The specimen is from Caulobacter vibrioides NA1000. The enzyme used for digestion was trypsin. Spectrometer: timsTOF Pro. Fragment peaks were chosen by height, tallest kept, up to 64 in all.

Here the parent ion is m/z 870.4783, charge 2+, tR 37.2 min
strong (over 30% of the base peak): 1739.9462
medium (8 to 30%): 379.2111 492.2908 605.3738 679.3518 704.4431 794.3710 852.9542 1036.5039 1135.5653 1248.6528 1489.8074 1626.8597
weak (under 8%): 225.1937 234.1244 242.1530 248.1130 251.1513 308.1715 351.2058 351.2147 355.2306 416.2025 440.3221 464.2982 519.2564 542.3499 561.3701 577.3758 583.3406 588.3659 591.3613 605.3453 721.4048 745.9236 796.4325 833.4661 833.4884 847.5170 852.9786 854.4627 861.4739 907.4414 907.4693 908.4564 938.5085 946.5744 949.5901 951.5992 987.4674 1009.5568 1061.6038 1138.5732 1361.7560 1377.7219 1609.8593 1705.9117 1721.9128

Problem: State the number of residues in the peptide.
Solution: Number of residues: 16.

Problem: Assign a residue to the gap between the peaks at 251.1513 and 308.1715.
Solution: It works out to 57.0202, which fits glycine (G) (residue mass 57.0215).

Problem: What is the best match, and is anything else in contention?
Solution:
- LHGALLVELDGKDFGR, secure

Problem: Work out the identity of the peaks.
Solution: 679.3518 y6; 794.3710 y7; 907.4693 y8; 1036.5039 y9; 1135.5653 y10; 1248.6528 y11; 1489.8074 y14; 1626.8597 y15; 251.1513 b2; 308.1715 b3; 379.2111 b4; 492.2908 b5; 605.3738 b6; 704.4431 b7; 833.4884 b8; 946.5744 b9; 1061.6038 b10; 1361.7560 b13; 1609.8593 y15-17; 351.2147 a4; 464.2982 a5; 861.4739 p-18^2; 1739.9462 p

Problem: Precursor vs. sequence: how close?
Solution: The m/z calculates to 870.4756, so the error is +3.1 ppm.

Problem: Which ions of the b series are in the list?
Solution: b2, b3, b4, b5, b6, b7, b8, b9, b10 and b13.

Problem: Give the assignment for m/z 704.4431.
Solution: The peak at m/z 704.4431 is the ion b7, which here means the first 7 residues (LHGALLV), charge 1+.